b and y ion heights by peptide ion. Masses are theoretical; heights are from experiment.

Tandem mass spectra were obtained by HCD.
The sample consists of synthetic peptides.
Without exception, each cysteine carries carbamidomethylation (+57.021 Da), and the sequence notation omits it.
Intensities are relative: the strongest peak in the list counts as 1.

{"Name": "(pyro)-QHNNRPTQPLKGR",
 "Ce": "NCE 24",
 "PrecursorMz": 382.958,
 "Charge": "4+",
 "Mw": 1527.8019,
 "mz": [175.119,180.621,232.140,249.098,277.800,285.690,299.515,317.146,320.486,351.549,360.235,363.141,389.563,416.196,427.578,448.769,473.319,477.184,480.226,528.752,570.372,585.294,633.285,831.386,959.444],
 "height": [0.030,0.020,0.250,0.300,0.010,0.190,0.020,0.140,0.030,0.060,0.910,0.100,0.270,0.140,0.750,0.140,0.130,0.020,1.000,0.060,0.260,0.020,0.030,0.030,0.040],
 "label": ["y(1)","y(3)(2+)","y(2)","b(2)","b(7)(3+)","y(5)(2+)","y(8)(3+)","b(5)(2+)","b(8)(3+)","y(9)(3+)","y(3)","b(3)","y(10)(3+)","b(7)(2+)","y(11)(3+)","y(8)(2+)","y(4)","b(4)","b(8)(2+)","b(9)(2+)","y(5)","b(10)(2+)","b(5)","b(7)","b(8)"]}

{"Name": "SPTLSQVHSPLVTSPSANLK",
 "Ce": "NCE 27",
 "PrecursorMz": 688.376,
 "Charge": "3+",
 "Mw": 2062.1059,
 "mz": [147.113,185.092,260.197,286.140,315.184,358.701,374.240,399.224,409.224,425.725,445.277,469.241,486.256,517.767,532.309,563.827,574.309,607.343,614.314,623.843,629.362,674.367,675.872,713.383,716.394,717.883,725.407,789.436,817.441,832.952,850.442,889.494,902.465,916.510,937.474,940.018,988.544,1029.594,1126.647,1147.611,1213.679,1246.679,1350.738],
 "height": [0.071,0.329,0.043,0.214,0.200,0.071,0.043,0.143,0.014,0.114,0.029,0.229,0.057,0.100,0.057,0.286,0.486,0.071,0.043,0.257,0.872,0.114,0.129,0.057,0.557,0.057,0.071,0.086,1.000,0.743,0.100,0.371,0.014,0.329,0.171,0.614,0.014,0.071,0.300,0.143,0.100,0.086,0.043],
 "label": ["y(1)","b(2)","y(2)","b(3)","y(6)(2+)","y(7)(2+)","y(3)","b(4)","y(8)(2+)","b(8)(2+)","y(4)","b(9)(2+)","b(5)","b(10)(2+)","y(5)","y(11)(2+)","b(11)(2+)","y(12)(2+)","b(6)","b(12)(2+)","y(6)","b(13)(2+)","y(13)(2+)","b(7)","y(7)","b(14)(2+)","y(14)(2+)","y(15)(2+)","y(8)","y(16)(2+)","b(8)","y(17)(2+)","b(18)(2+)","y(9)","b(9)","y(18)(2+)","y(19)(2+)","y(10)","y(11)","b(11)","y(12)","b(12)","y(13)"]}

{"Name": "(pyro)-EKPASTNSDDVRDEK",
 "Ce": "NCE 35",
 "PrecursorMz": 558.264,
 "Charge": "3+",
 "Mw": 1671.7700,
 "mz": [147.113,169.097,240.134,276.155,323.680,337.187,381.193,391.182,399.193,408.224,438.707,482.223,495.256,539.244,547.283,589.768,596.304,633.284,646.352,668.802,699.318,710.347,717.329,761.379,763.840,876.406,912.406,963.438,1027.433,1077.481,1178.528,1265.560,1336.598],
 "height": [0.130,0.250,1.000,0.420,0.290,0.090,0.060,0.030,0.010,0.110,0.020,0.060,0.040,0.090,0.060,0.130,0.030,0.370,0.190,0.270,0.220,0.030,0.810,0.110,0.020,0.080,0.010,0.120,0.050,0.090,0.040,0.090,0.040],
 "label": ["y(1)","b(3)(2+)","b(2)","y(2)","y(5)(2+)","b(3)","y(6)(2+)","y(3)","b(8)(2+)","b(4)","y(7)(2+)","y(8)(2+)","b(5)","y(9)(2+)","y(4)","y(10)(2+)","b(6)","y(11)(2+)","y(5)","y(12)(2+)","b(13)(2+)","b(7)","y(13)(2+)","y(6)","b(14)(2+)","y(7)","b(9)","y(8)","b(10)","y(9)","y(10)","y(11)","y(12)"]}

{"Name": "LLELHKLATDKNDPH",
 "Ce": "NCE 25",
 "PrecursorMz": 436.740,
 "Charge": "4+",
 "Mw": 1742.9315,
 "mz": [156.077,227.175,253.130,305.651,356.218,380.200,424.274,425.886,449.207,463.581,482.199,497.944,505.749,506.595,544.290,567.830,569.796,631.877,638.326,694.868,734.456,759.389],
 "height": [0.160,0.150,1.000,0.020,0.020,0.040,0.010,0.040,0.010,0.070,0.040,0.370,0.030,0.430,0.570,0.020,0.050,0.010,0.060,0.060,0.020,0.020],
 "label": ["y(1)","b(2)","y(2)","y(5)(2+)","b(3)","y(10)(3+)","b(7)(2+)","y(11)(3+)","y(8)(2+)","y(12)(3+)","y(4)","b(13)(3+)","y(9)(2+)","y(13)(3+)","y(14)(3+)","b(10)(2+)","y(10)(2+)","b(11)(2+)","y(11)(2+)","y(12)(2+)","b(6)","y(13)(2+)"]}

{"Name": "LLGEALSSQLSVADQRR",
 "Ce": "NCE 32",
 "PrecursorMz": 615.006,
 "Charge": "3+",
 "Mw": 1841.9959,
 "mz": [175.119,227.175,284.197,459.279,580.313,623.829,680.371,715.889,780.410,808.921,865.463],
 "height": [0.030,0.100,0.030,0.080,0.050,0.150,0.150,0.260,0.070,1.000,0.150],
 "label": ["y(1)","b(2)","b(3)","y(3)","y(10)(2+)","y(11)(2+)","y(12)(2+)","y(13)(2+)","y(14)(2+)","y(15)(2+)","y(16)(2+)"]}

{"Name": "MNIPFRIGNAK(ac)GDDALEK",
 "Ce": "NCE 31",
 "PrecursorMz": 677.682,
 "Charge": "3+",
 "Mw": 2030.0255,
 "mz": [147.113,246.091,276.155,359.175,389.239,459.232,460.277,575.304,690.330,714.876,747.352,788.410,836.936,893.478,917.457,950.500,1114.583],
 "height": [0.040,0.460,0.040,0.040,0.020,0.010,0.040,0.030,0.010,0.010,0.080,0.050,1.000,0.110,0.030,0.050,0.020],
 "label": ["y(1)","b(2)","y(2)","b(3)","y(3)","y(8)(2+)","y(4)","y(5)","y(6)","y(13)(2+)","y(7)","y(14)(2+)","y(15)(2+)","y(16)(2+)","y(8)","y(17)(2+)","b(10)"]}

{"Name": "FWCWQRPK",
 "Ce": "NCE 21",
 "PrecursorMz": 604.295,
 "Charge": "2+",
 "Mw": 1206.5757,
 "mz": [244.166,334.155,400.267,437.721,494.186,530.761,714.405,874.435],
 "height": [0.160,0.190,0.170,0.250,0.240,0.230,0.280,1.000],
 "label": ["y(2)","b(2)","y(3)","y(6)(2+)","b(3)","y(7)(2+)","y(5)","y(6)"]}

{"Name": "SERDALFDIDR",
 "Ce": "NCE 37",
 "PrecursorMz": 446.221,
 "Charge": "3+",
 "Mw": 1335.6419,
 "mz": [175.119,217.082,244.609,280.127,290.146,373.183,403.230,488.210,518.257,559.247,560.791,665.325,672.331,778.409,819.400,934.427],
 "height": [0.790,0.030,0.050,0.020,0.250,0.090,0.830,0.660,1.000,0.820,0.010,0.460,0.550,0.010,0.020,0.040],
 "label": ["y(1)","b(2)","b(4)(2+)","b(5)(2+)","y(2)","b(3)","y(3)","b(4)","y(4)","b(5)","y(9)(2+)","y(5)","b(6)","y(6)","b(7)","b(8)"]}

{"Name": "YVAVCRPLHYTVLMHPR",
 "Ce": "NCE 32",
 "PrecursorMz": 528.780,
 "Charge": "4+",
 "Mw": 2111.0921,
 "mz": [137.082,175.119,205.119,263.139,270.639,272.172,327.181,334.176,376.715,385.203,409.231,427.239,433.245,487.255,508.771,540.271,548.790,560.626,577.300,593.648,617.327,630.321,650.350,653.355,680.845,682.369,730.379,749.376,752.424,760.419,786.921,840.435,853.471,889.969,925.487,1016.535],
 "height": [0.269,0.192,0.051,0.487,0.026,0.333,0.051,0.167,0.038,0.026,0.269,0.026,0.013,0.077,0.090,0.461,0.090,0.128,0.154,0.167,1.000,0.026,0.231,0.500,0.064,0.051,0.026,0.090,0.372,0.038,0.038,0.372,0.539,0.077,0.051,0.218],
 "label": ["y(3)(3+)","y(1)","y(3)(2+)","b(2)","y(4)(2+)","y(2)","y(5)(2+)","b(3)","y(6)(2+)","y(9)(3+)","y(3)","y(7)(2+)","b(4)","b(12)(3+)","y(8)(2+)","y(4)","b(9)(2+)","y(13)(3+)","y(9)(2+)","y(14)(3+)","y(15)(3+)","b(10)(2+)","y(16)(3+)","y(5)","b(11)(2+)","y(11)(2+)","b(12)(2+)","b(6)","y(6)","y(12)(2+)","b(13)(2+)","y(13)(2+)","y(7)","y(14)(2+)","y(15)(2+)","y(8)"]}

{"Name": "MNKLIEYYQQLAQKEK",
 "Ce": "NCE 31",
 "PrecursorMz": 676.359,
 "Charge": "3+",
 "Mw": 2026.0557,
 "mz": [147.113,276.155,358.719,374.186,404.250,422.748,446.733,486.777,487.270,528.265,532.309,568.309,592.294,600.354,603.346,649.841,656.324,714.362,716.430,770.904,812.414,827.446,844.489,876.461,891.493,892.460,948.515,972.547,1055.523,1135.611,1427.717],
 "height": [0.220,0.150,0.040,0.190,0.120,0.030,0.050,0.040,0.150,0.030,0.100,0.120,0.040,0.100,0.380,0.200,0.040,0.270,0.320,0.350,0.040,1.000,0.230,0.220,0.040,0.440,0.160,0.160,0.130,0.130,0.040],
 "label": ["y(1)","y(2)","y(6)(2+)","b(3)","y(3)","y(7)(2+)","b(7)(2+)","y(8)(2+)","b(4)","b(8)(2+)","y(4)","y(9)(2+)","b(9)(2+)","b(5)","y(5)","y(10)(2+)","b(10)(2+)","y(11)(2+)","y(6)","y(12)(2+)","b(13)(2+)","y(13)(2+)","y(7)","b(14)(2+)","y(14)(2+)","b(7)","y(15)(2+)","y(8)","b(8)","y(9)","y(11)"]}

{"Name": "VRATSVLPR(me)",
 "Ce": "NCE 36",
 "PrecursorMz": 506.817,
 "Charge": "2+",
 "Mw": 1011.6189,
 "mz": [189.135,256.177,286.187,307.685,327.214,364.227,399.271,428.262,457.283,515.294,585.372,614.362,686.420,727.446,757.457,824.499],
 "height": [0.340,0.170,0.190,0.010,0.040,0.010,0.120,0.030,0.150,0.130,0.290,0.490,0.360,0.830,1.000,0.090],
 "label": ["y(1)","b(2)","y(2)","b(6)(2+)","b(3)","b(7)(2+)","y(3)","b(4)","y(8)(2+)","b(5)","y(5)","b(6)","y(6)","b(7)","y(7)","b(8)"]}

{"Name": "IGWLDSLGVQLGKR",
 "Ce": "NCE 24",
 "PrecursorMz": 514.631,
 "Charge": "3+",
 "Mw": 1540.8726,
 "mz": [171.113,357.192,360.235,379.238,435.780,470.276,473.319,479.296,536.809,593.351,601.378,686.391,714.902,757.468],
 "height": [0.100,0.100,0.020,0.020,0.010,0.030,0.010,0.060,0.340,0.470,0.020,0.480,1.000,0.030],
 "label": ["b(2)","b(3)","y(3)","y(7)(2+)","y(8)(2+)","b(4)","y(4)","y(9)(2+)","y(10)(2+)","y(11)(2+)","y(5)","y(12)(2+)","y(13)(2+)","y(7)"]}